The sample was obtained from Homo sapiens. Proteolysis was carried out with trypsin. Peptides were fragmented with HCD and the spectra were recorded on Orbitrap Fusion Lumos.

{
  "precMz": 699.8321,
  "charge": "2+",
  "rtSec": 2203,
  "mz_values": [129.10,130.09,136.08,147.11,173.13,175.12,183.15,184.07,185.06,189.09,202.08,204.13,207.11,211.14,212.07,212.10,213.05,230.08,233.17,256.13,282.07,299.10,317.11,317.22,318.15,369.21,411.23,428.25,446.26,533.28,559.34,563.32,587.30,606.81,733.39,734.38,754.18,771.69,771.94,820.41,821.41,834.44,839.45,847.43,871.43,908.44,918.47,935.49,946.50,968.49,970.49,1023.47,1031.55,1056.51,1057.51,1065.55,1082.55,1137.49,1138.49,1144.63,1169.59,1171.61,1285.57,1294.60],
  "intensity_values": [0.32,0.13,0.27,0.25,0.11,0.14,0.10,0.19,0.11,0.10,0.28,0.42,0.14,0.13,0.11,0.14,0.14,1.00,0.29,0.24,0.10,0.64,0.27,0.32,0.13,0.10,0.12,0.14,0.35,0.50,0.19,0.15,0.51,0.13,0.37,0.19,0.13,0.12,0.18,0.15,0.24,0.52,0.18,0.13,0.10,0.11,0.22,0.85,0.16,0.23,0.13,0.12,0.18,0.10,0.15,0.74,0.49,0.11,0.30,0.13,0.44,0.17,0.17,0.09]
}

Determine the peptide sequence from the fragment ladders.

With m/z 699.8321 and charge 2+, the precursor has a neutral mass of 1397.650 Da.

Reading the y ions from the C-terminus, with water plus a proton (19.018) as the start:
y1 147.11: +128.09 = K
y2 204.13: +57.02 = G
y3 317.22: +113.09 = L/I
y4 446.26: +129.04 = E
y5 559.34: +113.08 = L/I
y 733.39: +174.05 = maybe S + S
y 834.44: +101.05 = T
y 935.49: +101.05 = T
y 1082.55: +147.06 = F
y 1169.59: +87.04 = S
Subtract the last y ion from the whole peptide (MH+): 229.07 = a mass that would fit D + N

In the b series, reading runs from the N-terminus and begins at a proton (1.007):
b2 230.08: +229.07 = a mass that would fit D + N
b3 317.11: +87.03 = S

Sequence with mass gaps: <gap 229.07>SFTT<gap 174.05>LELGK. L = Leu or Ile.

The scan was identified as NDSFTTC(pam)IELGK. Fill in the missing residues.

ND accounts for the 229.07 gap (calc. 229.070).
C(pam) accounts for the 174.05 gap (calc. 174.046).
The peptide's calculated mass is 1397.650 Da.

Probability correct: 0.90
Peak labels: 147.11 is y1; 204.13 is y2; 317.22 is y3; 446.26 is y4; 559.34 is y5; 733.39 is y6; 834.44 is y7; 935.49 is y8; 1082.55 is y9; 1169.59 is y10; 230.08 is b2; 317.11 is b3; 129.10 is y1-H2O; 130.09 is y1-NH3; 428.25 is y4-H2O; 918.47 is y8-NH3; 212.07 is b2-H2O; 213.05 is b2-NH3; 299.10 is b3-H2O; 202.08 is a2